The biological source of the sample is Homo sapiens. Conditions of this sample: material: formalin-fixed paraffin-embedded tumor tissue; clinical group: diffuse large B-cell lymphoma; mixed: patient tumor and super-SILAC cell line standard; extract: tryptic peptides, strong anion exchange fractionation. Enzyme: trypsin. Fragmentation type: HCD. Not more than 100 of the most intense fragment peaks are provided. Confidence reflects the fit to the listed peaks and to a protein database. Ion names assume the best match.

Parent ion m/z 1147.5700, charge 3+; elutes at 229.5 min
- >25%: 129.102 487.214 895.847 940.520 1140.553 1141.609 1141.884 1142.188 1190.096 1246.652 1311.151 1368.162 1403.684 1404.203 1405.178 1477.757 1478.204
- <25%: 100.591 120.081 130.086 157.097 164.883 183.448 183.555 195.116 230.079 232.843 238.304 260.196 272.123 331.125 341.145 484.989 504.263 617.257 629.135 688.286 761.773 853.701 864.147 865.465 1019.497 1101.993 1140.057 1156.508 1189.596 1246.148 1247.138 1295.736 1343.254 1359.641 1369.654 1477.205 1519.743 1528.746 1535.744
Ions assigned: y2 260.20, y4 504.26, y7 865.47, y9 1141.61, y12 1535.74, y19++ 1140.06, y20++ 1189.60, y21++ 1246.15, y23++ 1368.16, b2 157.10, b3 272.12, b5 487.21, b13 1403.68, y1-NH3 130.09, b6-NH3 617.26, b7-NH3 688.29, a2 129.10, DNT internal 331.13, Imm-F 120.08, y19++ 13C 1140.55, y20++ 13C 1190.10, y21++ 13C 1246.65
Peptide: GVDNTFADELVELSTALEHQEYITFLEDLK picked at isotope +1
How sure: favoured, 65%
Competing matches: GVDNTFADELVELSTALEHQ(+0.98)EYITFLEDLK - outside chance, 20%
Taxon: Homo sapiens | Neutral mass: 3439.688 Da (M+1 peak)